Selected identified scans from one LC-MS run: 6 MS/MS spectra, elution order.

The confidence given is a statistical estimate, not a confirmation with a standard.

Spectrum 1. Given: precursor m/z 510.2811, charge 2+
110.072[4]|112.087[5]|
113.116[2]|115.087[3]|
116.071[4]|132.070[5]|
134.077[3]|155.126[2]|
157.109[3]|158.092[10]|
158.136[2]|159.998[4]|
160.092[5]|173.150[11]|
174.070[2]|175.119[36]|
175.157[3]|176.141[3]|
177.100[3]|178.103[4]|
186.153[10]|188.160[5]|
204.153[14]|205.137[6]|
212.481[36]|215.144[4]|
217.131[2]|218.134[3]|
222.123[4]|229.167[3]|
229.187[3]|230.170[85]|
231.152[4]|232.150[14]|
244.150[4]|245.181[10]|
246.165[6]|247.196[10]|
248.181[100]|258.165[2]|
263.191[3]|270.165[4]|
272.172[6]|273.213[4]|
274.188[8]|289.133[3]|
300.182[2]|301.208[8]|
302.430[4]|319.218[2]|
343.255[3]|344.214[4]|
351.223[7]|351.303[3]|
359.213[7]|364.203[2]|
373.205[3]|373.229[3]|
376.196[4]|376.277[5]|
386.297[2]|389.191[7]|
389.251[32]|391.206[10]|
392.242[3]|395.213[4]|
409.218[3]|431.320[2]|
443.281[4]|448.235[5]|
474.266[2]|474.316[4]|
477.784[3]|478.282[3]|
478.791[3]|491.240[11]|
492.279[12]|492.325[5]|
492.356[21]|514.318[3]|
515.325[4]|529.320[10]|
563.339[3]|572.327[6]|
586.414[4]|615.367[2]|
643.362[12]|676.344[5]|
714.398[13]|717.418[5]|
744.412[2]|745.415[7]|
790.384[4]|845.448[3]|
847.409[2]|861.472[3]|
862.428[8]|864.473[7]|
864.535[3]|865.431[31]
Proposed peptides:
- (+229.16)-NVEAAMR (0.90)
PTMs: a TMT 6/10/11-plex tag on the N-terminus
Monoisotopic mass: 1018.5433 Da
Bonds covered: 6 of 6
Precursor neutral mass: 1018.548 Da
Residues the ladder does not order: none
Ion assignments:
immonium R-NH3	112.09
y1-H2O	157.11
y1-NH3	158.09
y1	175.12
cleaved tag	230.17
y2-NH3	289.13
b1	344.21
b2	443.28
y4	448.24
b3	572.33
a4	615.37
b4	643.36
y6	676.34
b5	714.40
b6	845.45

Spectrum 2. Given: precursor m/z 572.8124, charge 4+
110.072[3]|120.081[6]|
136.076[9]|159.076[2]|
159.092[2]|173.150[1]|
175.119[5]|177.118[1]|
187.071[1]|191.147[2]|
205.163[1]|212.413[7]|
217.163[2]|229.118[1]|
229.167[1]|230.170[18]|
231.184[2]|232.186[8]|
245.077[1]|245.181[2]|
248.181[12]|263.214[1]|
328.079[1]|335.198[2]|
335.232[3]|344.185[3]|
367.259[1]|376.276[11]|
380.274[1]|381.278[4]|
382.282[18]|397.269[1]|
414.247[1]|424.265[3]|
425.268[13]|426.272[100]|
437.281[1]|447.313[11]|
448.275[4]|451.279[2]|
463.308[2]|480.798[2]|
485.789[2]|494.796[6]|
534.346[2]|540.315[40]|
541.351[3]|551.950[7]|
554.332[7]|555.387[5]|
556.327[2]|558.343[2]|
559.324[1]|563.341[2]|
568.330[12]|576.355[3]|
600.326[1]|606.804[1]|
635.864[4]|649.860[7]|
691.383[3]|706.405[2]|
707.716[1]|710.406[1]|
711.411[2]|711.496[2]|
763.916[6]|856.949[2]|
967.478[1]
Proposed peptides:
- (+229.16)-QK(+229.16)GESFYLDADEAK(+229.16) (0.99)
PTMs: a TMT 6/10/11-plex tag on the N-terminus, a TMT 6/10/11-plex tag on K2 and a TMT 6/10/11-plex tag on K14
Monoisotopic mass: 2287.2305 Da
Bonds covered: 10 of 13
Source protein: Uncharacterized protein (Synpcc7942_0843, Q31PZ5)
Precursor neutral mass: 2287.220 Da
Residues the ladder does not order: Q1-E4
Ion assignments:
immonium F	120.08
immonium Y	136.08
cleaved tag	230.17
y1	376.28
y2	447.31
b4++	451.28
b5-H2O++	485.79
b5++	494.80
y3-H2O	558.34
y3-NH3	559.32
b6++	568.33
y3	576.36
b7++	649.86
y4	691.38
b8++	706.41
b9++	763.92
b11++	856.95

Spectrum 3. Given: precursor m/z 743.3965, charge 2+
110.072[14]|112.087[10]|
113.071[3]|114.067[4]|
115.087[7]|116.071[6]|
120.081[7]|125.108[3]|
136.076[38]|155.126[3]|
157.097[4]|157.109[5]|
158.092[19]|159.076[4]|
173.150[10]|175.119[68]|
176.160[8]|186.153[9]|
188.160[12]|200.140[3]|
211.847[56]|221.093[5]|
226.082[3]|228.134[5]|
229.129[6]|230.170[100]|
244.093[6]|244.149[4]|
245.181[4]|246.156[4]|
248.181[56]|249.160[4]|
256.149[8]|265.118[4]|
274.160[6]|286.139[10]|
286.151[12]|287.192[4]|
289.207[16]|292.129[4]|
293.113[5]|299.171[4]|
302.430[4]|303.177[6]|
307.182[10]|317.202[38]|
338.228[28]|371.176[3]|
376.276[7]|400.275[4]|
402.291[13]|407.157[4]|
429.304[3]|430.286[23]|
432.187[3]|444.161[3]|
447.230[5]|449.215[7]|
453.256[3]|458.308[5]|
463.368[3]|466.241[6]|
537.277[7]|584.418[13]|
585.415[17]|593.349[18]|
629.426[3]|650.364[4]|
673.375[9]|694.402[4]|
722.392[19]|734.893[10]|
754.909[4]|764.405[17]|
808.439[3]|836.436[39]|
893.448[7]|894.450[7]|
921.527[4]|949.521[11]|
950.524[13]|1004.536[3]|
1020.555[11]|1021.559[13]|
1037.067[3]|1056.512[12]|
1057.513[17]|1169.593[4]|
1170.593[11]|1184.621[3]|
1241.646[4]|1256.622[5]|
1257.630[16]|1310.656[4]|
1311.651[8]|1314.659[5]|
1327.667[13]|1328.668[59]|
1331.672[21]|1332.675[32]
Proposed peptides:
- (+229.16)-SIYENIAYGAR (0.99)
PTMs: a TMT 6/10/11-plex tag on the N-terminus
Monoisotopic mass: 1484.7826 Da
Bonds covered: 10 of 10
Precursor neutral mass: 1484.778 Da
Residues the ladder does not order: none
Ion assignments:
immonium R-NH3	112.09
immonium Y	136.08
y1-H2O	157.11
y1-NH3	158.09
y1	175.12
y2-NH3	229.13
cleaved tag	230.17
y2	246.16
y3-NH3	286.15
a1	289.21
int. AYG	292.13
int. NIA	299.17
y3	303.18
b1	317.20
a2	402.29
int. YEN	407.16
b2	430.29
y8++	447.23
y4-NH3	449.22
y4	466.24
y5	537.28
b3	593.35
y6	650.36
a4	694.40
b4	722.39
y7	764.41
a5	808.44
b5	836.44
y8	893.45
y8 13C	894.45
a6	921.53
b6	949.52
b7	1020.56
b7 13C	1021.56
y9	1056.51
y10	1169.59

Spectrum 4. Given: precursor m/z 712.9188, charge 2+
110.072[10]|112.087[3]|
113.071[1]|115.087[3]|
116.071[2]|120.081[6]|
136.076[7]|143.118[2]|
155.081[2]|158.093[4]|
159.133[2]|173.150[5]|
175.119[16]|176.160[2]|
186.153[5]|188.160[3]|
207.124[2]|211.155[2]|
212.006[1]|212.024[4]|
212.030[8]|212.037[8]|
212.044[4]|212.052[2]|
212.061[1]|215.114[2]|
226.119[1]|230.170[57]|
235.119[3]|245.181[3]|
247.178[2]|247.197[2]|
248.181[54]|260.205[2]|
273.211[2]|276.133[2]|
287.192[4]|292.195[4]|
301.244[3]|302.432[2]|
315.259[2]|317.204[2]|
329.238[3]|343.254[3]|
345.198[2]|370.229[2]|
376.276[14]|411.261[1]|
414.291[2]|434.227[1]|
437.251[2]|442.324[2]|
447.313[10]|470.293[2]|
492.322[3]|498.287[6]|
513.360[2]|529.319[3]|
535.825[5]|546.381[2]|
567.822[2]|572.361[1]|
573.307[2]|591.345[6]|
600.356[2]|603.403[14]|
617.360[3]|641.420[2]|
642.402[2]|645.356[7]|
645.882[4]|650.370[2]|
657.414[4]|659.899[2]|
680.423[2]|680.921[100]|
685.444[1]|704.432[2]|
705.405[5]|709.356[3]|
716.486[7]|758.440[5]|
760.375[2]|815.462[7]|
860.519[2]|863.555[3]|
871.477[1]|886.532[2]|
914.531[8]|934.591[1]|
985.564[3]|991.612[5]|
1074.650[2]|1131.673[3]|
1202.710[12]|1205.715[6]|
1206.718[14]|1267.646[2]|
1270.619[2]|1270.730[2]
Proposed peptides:
- (+229.16)-GM(+15.99)GAFLGVAK(+229.16) (0.90)
PTMs: a TMT 6/10/11-plex tag on the N-terminus, oxidation on M2 and a TMT 6/10/11-plex tag on K10
Monoisotopic mass: 1423.8263 Da
Bonds covered: 9 of 9
Source protein: Probable cytosol aminopeptidase (pepA, O06865)
Precursor neutral mass: 1423.823 Da
Residues the ladder does not order: none
Ion assignments:
immonium F	120.08
cleaved tag	230.17
b1	287.19
b2-CH4SO	370.23
y1	376.28
b2	434.23
y2	447.31
b4-CH4SO	498.29
y3	546.38
y4	603.40
b5-CH4SO	645.36
prec-CH4SO++	680.92
b5	709.36
y5	716.49
b6-CH4SO	758.44
b7-CH4SO	815.46
y6	863.56
b8-CH4SO	914.53
y7	934.59
b9-CH4SO	985.56
y8	991.61
y9-CH4SO	1074.65

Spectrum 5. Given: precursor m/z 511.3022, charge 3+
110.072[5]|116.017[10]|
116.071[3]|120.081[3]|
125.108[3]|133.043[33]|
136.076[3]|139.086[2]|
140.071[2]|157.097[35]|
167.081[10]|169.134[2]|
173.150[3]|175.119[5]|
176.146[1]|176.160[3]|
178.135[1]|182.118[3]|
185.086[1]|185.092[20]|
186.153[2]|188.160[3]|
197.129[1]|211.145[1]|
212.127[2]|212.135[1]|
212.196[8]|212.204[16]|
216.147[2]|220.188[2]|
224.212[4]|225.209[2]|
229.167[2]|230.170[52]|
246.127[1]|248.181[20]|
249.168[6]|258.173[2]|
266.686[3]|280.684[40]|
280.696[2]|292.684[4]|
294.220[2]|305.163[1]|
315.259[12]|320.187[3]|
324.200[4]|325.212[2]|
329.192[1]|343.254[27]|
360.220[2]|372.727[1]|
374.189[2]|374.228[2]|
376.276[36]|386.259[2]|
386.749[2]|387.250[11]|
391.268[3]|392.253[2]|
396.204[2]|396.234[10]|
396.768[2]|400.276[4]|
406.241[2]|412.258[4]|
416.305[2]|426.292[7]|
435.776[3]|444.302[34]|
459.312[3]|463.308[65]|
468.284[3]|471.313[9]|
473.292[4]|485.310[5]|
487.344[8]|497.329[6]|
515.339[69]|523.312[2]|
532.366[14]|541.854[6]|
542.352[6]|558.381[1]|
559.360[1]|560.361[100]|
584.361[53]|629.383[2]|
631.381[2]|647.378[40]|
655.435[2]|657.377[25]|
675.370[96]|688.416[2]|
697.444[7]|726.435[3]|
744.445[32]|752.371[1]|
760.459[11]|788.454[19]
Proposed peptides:
- (+229.16)-ITAC(+57.02)LPSPSK(+229.16) (0.99)
PTMs: a TMT 6/10/11-plex tag on the N-terminus, carbamidomethylation on C4 and a TMT 6/10/11-plex tag on K10
Monoisotopic mass: 1530.8845 Da
Bonds covered: 9 of 9
Source protein: Phycobilisome 7.8 kDa linker polypeptide, allophycocyanin-associated, core (apcC, P06114)
Precursor neutral mass: 1530.885 Da
Residues the ladder does not order: none
Ion assignments:
immonium C(cam)	133.04
int. PS-CO	157.10
int. PS-H2O	167.08
int. PS	185.09
int. LP	211.15
cleaved tag	230.17
y3++	280.68
a1	315.26
y4++	324.20
b1	343.25
y5++	372.73
y1	376.28
a2	416.31
b2-H2O	426.29
b2	444.30
y2	463.31
a3	487.34
b3-H2O	497.33
b3	515.34
y3-H2O	542.35
y3	560.36
y4-H2O	629.38
a4	647.38
b4	675.37
y5-H2O	726.44
y5	744.45
a5	760.46
b5	788.45

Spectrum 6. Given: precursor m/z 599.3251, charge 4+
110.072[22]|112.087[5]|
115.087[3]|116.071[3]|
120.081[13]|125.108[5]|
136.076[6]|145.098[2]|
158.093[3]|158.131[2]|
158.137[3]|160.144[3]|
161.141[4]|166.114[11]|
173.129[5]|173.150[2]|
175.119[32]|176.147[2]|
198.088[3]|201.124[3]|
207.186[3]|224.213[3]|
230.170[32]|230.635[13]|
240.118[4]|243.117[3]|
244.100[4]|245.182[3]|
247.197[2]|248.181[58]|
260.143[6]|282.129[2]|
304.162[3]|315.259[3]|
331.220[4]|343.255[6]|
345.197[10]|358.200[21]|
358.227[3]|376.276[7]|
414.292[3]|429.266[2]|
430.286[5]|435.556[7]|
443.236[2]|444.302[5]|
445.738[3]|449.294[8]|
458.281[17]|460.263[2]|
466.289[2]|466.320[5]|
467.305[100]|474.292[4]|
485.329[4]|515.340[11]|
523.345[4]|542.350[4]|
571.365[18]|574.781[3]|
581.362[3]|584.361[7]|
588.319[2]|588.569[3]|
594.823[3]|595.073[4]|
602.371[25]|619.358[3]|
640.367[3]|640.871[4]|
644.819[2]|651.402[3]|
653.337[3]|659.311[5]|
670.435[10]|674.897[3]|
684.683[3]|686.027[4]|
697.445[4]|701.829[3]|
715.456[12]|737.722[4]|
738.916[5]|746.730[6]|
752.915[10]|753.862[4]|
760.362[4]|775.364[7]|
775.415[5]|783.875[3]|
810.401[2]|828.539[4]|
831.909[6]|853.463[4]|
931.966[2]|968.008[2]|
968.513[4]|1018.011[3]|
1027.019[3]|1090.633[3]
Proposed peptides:
- (+229.16)-LTASLLFDREEITSEERR (0.99)
PTMs: a TMT 6/10/11-plex tag on the N-terminus
Monoisotopic mass: 2393.2753 Da
Bonds covered: 12 of 17
Precursor neutral mass: 2393.271 Da
Residues the ladder does not order: F7-D8, I12-E15
Ion assignments:
immonium R-NH3	112.09
immonium F	120.08
y1-NH3	158.09
y2++	166.11
y1	175.12
cleaved tag	230.17
y3++	230.64
a1	315.26
y2	331.22
b1	343.26
y10+++	435.56
y3-NH3	443.24
b2	444.30
y7++	445.74
y3	460.26
b3	515.34
y9++	574.78
b4-H2O	584.36
prec-H2O++++	594.82
prec-NH3++++	595.07
b4	602.37
y5-NH3	659.31
y17+++	684.68
b5-H2O	697.45
y11-NH3++	701.83
b5	715.46
b11++	752.92
y6-NH3	760.36
y12-NH3++	775.36
y12++	783.88
b6	828.54
y13-NH3++	831.91
y15-NH3++	931.97
b15++	968.01
b15++ 13C	968.51
y17-NH3++	1018.01
b8	1090.63

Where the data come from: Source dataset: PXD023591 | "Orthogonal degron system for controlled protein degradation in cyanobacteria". The sample was taken from Synechococcus elongatus PCC 7942 = FACHB-805. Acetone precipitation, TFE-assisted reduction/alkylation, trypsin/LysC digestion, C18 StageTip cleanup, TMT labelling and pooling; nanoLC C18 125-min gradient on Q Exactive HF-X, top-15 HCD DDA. Sample details: strain: PCC 7942; method: TMT labelling, nanoLC-MS/MS Q Exactive HF-X, HCD DDA; mixed conditions: uninduced, 2 h induced, 4 h induced degron system (3 replicates each). Proteolytic enzyme: trypsin.